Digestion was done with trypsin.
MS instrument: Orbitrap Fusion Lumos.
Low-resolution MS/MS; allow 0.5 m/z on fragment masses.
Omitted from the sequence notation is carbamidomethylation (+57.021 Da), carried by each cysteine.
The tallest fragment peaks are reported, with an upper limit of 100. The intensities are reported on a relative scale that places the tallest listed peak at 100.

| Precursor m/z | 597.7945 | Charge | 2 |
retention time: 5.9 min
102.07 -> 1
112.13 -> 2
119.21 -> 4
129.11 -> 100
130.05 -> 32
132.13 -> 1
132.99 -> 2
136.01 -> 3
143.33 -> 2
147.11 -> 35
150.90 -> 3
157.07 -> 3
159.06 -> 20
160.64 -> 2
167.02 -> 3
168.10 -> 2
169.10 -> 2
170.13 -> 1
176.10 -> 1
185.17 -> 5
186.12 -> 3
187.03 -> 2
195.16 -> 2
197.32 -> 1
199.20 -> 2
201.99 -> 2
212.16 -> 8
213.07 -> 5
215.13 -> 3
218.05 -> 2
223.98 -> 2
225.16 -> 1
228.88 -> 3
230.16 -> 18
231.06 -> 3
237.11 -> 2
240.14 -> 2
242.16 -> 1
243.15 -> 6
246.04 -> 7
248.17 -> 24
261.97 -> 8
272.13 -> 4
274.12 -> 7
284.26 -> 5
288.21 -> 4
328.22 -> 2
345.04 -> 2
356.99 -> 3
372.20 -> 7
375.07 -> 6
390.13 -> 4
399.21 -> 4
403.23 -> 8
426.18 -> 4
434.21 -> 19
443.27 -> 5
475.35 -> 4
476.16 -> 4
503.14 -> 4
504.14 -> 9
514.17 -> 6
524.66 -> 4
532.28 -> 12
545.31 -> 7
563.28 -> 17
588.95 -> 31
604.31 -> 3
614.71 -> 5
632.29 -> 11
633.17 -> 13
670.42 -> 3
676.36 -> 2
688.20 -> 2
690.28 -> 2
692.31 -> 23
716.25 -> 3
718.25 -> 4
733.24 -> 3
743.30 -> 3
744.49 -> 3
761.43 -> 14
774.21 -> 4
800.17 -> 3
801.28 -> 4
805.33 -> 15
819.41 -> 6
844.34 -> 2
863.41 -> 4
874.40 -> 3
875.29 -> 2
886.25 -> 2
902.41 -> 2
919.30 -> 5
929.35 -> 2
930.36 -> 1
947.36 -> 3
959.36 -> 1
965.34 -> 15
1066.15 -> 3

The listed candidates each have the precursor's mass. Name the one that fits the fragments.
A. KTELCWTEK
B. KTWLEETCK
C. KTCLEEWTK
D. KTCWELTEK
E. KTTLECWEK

C
Ion types: b and y; matched: 9 for A, 6 for B, 16 for C, 11 for D and 7 for E.

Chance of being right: 99%
Fragment matches: 147.11 [y1], 248.17 [y2], 434.21 [y3], 563.28 [y4], 692.31 [y5], 805.33 [y6], 403.23 [y6 2+], 965.34 [y7], 230.16 [b2], 390.13 [b3], 632.29 [b5], 761.43 [b6], 129.11 [y1-H2O], 545.31 [y4-H2O], 212.16 [b2-H2O], 372.20 [b3-H2O], 743.30 [b6-H2O], 604.31 [a5], 588.95 [precursor-H2O 2+], 159.06 [imm. W]